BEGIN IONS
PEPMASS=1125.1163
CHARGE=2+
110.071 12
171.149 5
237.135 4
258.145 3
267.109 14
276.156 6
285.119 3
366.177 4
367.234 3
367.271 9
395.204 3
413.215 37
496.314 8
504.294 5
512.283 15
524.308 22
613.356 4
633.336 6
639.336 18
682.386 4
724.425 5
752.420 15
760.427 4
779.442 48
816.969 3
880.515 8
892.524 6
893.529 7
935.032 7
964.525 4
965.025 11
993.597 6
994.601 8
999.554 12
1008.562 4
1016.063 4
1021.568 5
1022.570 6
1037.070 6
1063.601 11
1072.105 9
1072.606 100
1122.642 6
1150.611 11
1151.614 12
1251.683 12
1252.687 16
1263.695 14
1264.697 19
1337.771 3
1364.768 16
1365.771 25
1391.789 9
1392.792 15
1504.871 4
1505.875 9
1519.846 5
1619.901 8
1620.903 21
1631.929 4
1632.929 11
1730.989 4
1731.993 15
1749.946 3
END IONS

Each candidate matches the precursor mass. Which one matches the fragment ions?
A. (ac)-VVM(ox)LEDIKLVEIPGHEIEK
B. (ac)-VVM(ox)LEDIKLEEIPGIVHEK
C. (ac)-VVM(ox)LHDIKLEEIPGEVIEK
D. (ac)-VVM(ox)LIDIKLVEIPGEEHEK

Candidate B. Matched b and y ions stand at 7 for A, 12 for B, 3 for C and 2 for D.

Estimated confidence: confident, 99%
Peak assignments: immonium H at 110.071, y_2-H2O at 258.145, y_2 at 276.156, int(VHE) at 366.177, int(PGIV) at 367.234, y_3-H2O at 395.204, y_3 at 413.215, int(PGIVH) at 504.294, y_4 at 512.283, int(PGIVHE) at 633.336, y_6 at 682.386, y_7 at 779.442, y_8 at 892.524, y_8 isotope at 893.529, y_9 at 1021.568, y_9 isotope at 1022.570, y_10 at 1150.611, y_10 isotope at 1151.614, y_11 at 1263.695, y_11 isotope at 1264.697, y_12 at 1391.789, y_12 isotope at 1392.792, y_13 at 1504.871, y_14 at 1619.901